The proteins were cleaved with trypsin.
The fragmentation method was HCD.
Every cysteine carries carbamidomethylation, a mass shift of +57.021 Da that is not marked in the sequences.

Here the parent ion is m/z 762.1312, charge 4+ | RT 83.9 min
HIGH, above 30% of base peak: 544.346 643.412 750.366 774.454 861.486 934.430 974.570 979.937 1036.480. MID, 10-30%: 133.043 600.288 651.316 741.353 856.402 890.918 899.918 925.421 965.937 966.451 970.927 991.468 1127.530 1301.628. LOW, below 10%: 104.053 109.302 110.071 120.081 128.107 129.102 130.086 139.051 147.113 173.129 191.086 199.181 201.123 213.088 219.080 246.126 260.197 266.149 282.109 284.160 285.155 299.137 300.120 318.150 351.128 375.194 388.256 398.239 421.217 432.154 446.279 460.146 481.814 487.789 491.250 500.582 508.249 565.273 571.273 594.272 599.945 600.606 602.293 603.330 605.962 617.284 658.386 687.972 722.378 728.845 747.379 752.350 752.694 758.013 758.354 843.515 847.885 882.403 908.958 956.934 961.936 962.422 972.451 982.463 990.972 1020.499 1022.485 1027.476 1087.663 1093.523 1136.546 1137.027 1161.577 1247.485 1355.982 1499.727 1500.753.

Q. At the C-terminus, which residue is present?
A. K = lysine.

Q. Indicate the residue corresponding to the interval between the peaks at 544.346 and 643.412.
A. A residue mass of 99.068, that of valine (V), matches the observed gap of 99.066.

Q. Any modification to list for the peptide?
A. Yep: acetylation on the N-terminus.

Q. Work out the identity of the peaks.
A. y1 +K = 147.113 | y2 +L = 260.197 | y3 +Q = 388.256 | y5 +VG = 544.346 | y6 +V = 643.412 | y7 +M = 774.454 | y8 +S = 861.486 | y9 +I = 974.570 | y9 2+ = 487.789 | y10 +I = 1087.663 | b2 +(+42.01)-IQ = 284.160 | b3 +H = 421.217 | b4 +S = 508.249 | b6 +IT = 722.378 | b11 = 1301.628 | b11 2+ = 651.316 | b13 +PT = 1499.727 | b13 2+ = 750.366 | b13 3+ = 500.582 | b15 2+ +PD = 856.402 | b15 3+ = 571.273 | b16 2+ +S = 899.918 | b16 3+ = 600.288 | b17 2+ +C = 979.937 | b18 2+ +I = 1036.480 | b20 2+ +IS = 1136.546 | y1-H2O = 129.102 | y1-NH3 = 130.086 | b2-H2O = 266.149 | b5-H2O = 603.330 | b13-H2O 2+ = 741.353 | b15-NH3 2+ = 847.885 | b16-H2O 2+ = 890.918 | b17-H2O 2+ = 970.927 | b18-H2O 2+ = 1027.476 | b20-H2O 2+ = 1127.530 | a1 = 128.107 | SI-CO internal = 173.129 | SM-CO internal = 191.086 | SI internal = 201.123 | PD internal = 213.088 | SM internal = 219.080 | PDS-H2O internal = 282.109 | VGQ internal = 285.155 | PDS internal = 300.120 | SMV internal = 318.150 | VGQL internal = 398.239 | immonium M = 104.053 | immonium H = 110.071 | immonium C(cam) = 133.043

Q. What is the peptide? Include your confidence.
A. (+42.01)-IQHSITAQDHQPTPDSCIISMVVGQLK
Confidence in the match: high

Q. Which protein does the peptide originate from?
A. Nuclear transport factor 2 (NUTF2, P61970), residues 64 to 90.

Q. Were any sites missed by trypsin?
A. No missed sites.

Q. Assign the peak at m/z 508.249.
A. The ion b4 gives the peak at m/z 508.249; it corresponds to the first 4 residues (IQHS), charge 1+.